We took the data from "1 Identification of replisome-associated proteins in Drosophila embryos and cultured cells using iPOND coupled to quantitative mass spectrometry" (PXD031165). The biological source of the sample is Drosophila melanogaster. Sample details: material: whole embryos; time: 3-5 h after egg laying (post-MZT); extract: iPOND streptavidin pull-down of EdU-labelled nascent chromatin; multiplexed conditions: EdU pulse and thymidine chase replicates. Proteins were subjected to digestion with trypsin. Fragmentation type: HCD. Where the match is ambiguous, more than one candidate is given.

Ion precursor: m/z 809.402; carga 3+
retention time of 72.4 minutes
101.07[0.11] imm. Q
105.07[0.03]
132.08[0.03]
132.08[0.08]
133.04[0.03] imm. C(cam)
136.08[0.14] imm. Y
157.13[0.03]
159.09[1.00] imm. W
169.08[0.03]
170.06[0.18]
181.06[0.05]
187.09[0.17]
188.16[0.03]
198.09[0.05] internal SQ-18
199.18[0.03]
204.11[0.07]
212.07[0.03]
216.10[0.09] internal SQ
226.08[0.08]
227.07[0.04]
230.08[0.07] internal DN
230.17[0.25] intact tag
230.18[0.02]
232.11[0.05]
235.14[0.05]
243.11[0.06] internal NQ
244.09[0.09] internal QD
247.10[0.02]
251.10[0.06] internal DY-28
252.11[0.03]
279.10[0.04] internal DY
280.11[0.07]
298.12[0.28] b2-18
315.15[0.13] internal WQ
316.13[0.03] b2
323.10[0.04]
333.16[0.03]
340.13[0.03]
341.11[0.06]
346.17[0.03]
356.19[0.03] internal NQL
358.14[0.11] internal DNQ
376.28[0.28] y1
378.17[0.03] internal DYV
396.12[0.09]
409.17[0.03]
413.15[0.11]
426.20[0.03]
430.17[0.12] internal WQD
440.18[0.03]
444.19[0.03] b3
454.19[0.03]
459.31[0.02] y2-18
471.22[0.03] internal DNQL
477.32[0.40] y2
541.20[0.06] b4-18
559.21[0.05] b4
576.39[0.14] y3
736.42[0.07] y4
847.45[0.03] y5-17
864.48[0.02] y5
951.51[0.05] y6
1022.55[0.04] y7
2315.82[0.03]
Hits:
  (+42.01)-SWQDYVDNQLLASQC(+57.02)VTK(+229.16) [near certain, 99%]
PTMs: acetylation on the N-terminus, carbamidomethylation on C15 and a TMT 6/10/11-plex tag on K18
Matched intensity: 71%
Backbone bonds with an ion: 10 of 17
From protein: Profilin (chic, P25843)
Protein positions: 2-19
Taxon: Drosophila melanogaster
Measured neutral mass: 2425.184 Da
Residues whose order the peaks leave open: S1-W2, Y5-L11